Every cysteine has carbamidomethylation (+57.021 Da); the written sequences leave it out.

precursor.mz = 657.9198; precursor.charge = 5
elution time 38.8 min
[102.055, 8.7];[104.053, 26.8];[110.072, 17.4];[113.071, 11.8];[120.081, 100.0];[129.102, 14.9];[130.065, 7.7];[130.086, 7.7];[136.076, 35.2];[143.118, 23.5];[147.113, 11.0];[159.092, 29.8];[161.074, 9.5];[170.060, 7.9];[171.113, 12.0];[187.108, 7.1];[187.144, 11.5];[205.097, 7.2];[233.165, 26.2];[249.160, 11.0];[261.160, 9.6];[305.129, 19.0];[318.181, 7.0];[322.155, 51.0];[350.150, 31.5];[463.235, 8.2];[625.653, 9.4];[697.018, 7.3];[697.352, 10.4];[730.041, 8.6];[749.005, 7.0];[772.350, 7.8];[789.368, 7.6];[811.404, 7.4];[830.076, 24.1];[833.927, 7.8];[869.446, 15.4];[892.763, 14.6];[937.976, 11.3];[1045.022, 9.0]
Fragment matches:
833.927 y(14)++
869.446 y(15)++ +A
937.976 y(16)++ +H
625.653 y(16)+++
1045.022 y(18)++ +DV
697.018 y(18)+++
730.041 y(19)+++ +V
830.076 y(22)+++ +GNE
892.763 y(24)+++ +GM
350.150 b(2) +WY
463.235 b(3) +L
322.155 a(2)
205.097 int. FG
233.165 int. LF-CO
261.160 int. LF
318.181 int. LFG
102.055 imm(E)
104.053 imm(M)
110.072 imm(H)
120.081 imm(F)
136.076 imm(Y)
159.092 imm(W)
697.352 y(18)+++ 13C
Call: WYLFGMGNEVDVHAAFFHGQALTNKNYR [strong]
Monoisotopic mass: 3284.5614 Da
Precursor error: +0.4 ppm
Explained intensity: 72%
Backbone bonds with an ion: 9 of 27
Taxon: Homo sapiens
Order not fixed by the main ion series: W1-Y2, G5-M6, G7-E9, D11-V12, A15-R28

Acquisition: Sample from Homo sapiens. Plasma diluted, SDC reduction/alkylation, trypsin/LysC digestion, StageTip cleanup on automated platform; EASY-nLC 1000, 40 cm C18 column, 45 min gradient, Q Exactive HF, positive mode, top15 DDA. Sample conditions: material: blood plasma; clinical group: obesity; extract: undepleted plasma digest. Protease for the digest: trypsin. The fragmentation method was HCD.